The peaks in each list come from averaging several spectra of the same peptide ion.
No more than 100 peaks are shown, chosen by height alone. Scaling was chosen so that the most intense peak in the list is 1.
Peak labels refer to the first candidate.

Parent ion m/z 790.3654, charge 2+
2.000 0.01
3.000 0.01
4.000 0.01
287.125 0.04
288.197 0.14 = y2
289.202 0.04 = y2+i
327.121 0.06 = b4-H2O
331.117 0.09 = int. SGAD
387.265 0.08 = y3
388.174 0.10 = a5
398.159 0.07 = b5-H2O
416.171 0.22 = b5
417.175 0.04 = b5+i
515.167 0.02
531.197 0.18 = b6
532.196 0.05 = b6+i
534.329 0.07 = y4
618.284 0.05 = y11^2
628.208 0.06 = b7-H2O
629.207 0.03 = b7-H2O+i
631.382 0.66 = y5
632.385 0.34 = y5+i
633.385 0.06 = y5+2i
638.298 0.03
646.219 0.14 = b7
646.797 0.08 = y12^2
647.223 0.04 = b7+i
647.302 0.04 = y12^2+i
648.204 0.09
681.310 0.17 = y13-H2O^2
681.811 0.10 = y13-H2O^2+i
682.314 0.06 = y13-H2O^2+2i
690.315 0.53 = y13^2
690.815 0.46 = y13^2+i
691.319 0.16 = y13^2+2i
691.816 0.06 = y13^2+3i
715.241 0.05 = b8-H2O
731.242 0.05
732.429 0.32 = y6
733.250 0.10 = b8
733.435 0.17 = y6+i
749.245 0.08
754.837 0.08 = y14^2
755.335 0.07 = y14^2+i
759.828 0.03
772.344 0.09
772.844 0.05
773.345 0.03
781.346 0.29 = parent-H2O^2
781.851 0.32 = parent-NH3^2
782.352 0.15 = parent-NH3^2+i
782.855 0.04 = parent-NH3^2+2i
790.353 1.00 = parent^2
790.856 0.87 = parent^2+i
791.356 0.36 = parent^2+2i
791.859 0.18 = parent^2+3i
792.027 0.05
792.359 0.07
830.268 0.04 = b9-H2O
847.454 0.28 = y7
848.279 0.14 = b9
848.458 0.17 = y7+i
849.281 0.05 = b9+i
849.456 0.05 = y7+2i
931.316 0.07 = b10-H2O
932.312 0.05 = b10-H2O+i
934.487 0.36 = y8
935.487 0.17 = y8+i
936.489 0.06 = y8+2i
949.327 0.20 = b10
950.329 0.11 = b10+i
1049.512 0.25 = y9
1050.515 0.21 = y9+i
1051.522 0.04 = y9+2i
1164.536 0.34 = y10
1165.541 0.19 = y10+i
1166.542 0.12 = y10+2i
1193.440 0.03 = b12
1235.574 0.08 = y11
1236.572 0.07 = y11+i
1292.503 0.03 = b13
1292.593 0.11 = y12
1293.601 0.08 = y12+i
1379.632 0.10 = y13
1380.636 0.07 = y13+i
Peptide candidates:
* AESGADDSDTPFVLR (high, 99%)
Modified residues: none; Molecular formula: C66H102N18O27; Calculated mass: 1578.7162 Da; Intensity explained: 95%; Bond coverage: 13 of 14; Order not fixed by the main ion series: L14-R15

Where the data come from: The sample derives from Zea mays. Fragmentation technique: CID.